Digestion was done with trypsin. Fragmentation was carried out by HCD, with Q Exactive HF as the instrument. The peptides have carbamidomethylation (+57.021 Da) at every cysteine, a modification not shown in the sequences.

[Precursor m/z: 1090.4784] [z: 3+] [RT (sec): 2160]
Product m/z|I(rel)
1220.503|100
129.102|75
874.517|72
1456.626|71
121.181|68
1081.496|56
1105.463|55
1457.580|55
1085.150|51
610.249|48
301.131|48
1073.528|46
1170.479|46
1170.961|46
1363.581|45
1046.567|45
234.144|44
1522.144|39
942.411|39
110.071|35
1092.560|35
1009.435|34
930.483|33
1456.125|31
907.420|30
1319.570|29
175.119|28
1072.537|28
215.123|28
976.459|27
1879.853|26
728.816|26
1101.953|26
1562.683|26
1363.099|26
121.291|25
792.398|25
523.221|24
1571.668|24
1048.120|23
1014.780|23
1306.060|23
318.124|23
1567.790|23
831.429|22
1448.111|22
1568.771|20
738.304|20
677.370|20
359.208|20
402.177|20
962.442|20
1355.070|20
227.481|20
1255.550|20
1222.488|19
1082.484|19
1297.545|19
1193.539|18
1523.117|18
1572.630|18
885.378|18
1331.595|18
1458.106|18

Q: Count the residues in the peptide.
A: Residues: 27.

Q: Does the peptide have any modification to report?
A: No, none.

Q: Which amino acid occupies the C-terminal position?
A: K (lysine).

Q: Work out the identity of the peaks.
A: 234.144: y2 +SK; 523.221: y4 +CE; 610.249: y5 +S; 738.304: y6 +Q; 885.378: y7 +F; 942.411: y8 +G; 1105.463: y9 +Y; 1220.503: y10 +D; 1319.570: y11 +V; 1456.626: y12 +H; 728.816: y12(2+); 1571.668: y13 +D; 1101.953: y18(2+); 1170.479: y19(2+) +H; 1255.550: y21(2+) +AV; 1306.060: y22(2+) +T; 1363.099: y23(2+) +N; 1456.125: y24(2+) +W; 359.208: b3 +KVM; 831.429: b7; 930.483: b8 +V; 907.420: b15(2+); 129.102: y1-18; 1297.545: y22-17(2+); 1562.683: y26-17(2+); 301.131: internal WN; 402.177: internal WNT; 110.071: Imm-H

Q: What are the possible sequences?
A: KVMWNTAVHSEFMHDHVDYGFQSCESK - firm, 99%